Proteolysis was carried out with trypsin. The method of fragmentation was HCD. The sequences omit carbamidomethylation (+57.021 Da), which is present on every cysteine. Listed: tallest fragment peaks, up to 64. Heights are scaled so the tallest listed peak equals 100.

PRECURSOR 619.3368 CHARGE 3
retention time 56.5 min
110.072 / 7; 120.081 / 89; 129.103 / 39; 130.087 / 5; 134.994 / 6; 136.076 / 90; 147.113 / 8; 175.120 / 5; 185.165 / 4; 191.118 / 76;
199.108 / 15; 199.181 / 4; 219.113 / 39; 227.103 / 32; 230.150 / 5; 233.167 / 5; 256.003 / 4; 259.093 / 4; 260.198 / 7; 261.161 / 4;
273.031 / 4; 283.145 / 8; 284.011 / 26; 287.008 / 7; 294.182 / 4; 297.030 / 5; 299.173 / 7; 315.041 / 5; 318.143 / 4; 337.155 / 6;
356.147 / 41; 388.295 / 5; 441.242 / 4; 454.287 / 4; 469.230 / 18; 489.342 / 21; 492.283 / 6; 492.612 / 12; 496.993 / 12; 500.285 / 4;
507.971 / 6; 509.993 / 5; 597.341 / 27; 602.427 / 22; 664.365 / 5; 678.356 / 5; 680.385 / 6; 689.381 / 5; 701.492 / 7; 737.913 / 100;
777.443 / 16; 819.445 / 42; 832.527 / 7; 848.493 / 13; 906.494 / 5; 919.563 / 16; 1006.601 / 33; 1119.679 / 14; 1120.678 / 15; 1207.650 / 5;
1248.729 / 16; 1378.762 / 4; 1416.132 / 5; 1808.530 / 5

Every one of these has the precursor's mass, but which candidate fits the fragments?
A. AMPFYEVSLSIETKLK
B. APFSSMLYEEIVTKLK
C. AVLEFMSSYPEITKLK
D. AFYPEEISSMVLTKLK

D; AFYPEEISSMVLTKLK.

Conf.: 0.99
Annotated peaks:
- imm F, 120.081
- y1-18, 129.103
- y1-17, 130.087
- imm Y, 136.076
- y1, 147.113
- a2, 191.118
- int. PE-28, 199.108
- b2, 219.113
- int. PE, 227.103
- int. TK, 230.150
- int. EE, 259.093
- y2, 260.198
- int. PEE, 356.147
- y3, 388.295
- int. PEEI, 469.230
- y4, 489.342
- y5, 602.427
- y12-18^2+, 680.385
- y12^2+, 689.381
- y6, 701.492
- y13^2+, 737.913
- y14^2+, 819.445
- y7, 832.527
- y8, 919.563
- y9, 1006.601
- y10, 1119.679
- y10 M+1, 1120.678
- y11, 1248.729